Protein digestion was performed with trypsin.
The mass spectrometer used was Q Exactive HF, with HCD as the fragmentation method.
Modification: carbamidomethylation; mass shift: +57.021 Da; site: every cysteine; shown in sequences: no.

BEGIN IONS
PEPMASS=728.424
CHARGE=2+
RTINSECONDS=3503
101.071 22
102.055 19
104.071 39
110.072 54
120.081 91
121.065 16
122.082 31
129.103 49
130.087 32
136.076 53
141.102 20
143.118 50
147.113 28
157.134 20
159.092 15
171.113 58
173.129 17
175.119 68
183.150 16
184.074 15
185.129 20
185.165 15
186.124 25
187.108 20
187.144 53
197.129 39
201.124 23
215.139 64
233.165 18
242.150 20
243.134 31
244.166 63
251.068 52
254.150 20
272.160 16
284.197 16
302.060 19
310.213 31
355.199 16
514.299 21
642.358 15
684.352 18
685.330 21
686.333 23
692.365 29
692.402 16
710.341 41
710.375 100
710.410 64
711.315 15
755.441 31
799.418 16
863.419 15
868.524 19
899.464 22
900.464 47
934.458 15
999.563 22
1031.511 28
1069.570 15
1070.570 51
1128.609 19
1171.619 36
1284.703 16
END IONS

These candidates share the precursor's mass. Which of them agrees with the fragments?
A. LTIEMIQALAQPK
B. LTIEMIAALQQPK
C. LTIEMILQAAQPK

C; LTIEMILQAAQPK.

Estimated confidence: 99%
Fragment assignments: 101.071 = immonium Q, 102.055 = immonium E, 129.103 = y1-H2O, 130.087 = y1-NH3, 147.113 = y1, 187.144 = a2, 197.129 = b2-H2O, 215.139 = b2, 244.166 = y2, 310.213 = b3-H2O, 355.199 = y3-NH3, 514.299 = y5, 642.358 = y6, 755.441 = y7, 868.524 = y8, 999.563 = y9, 1128.609 = y10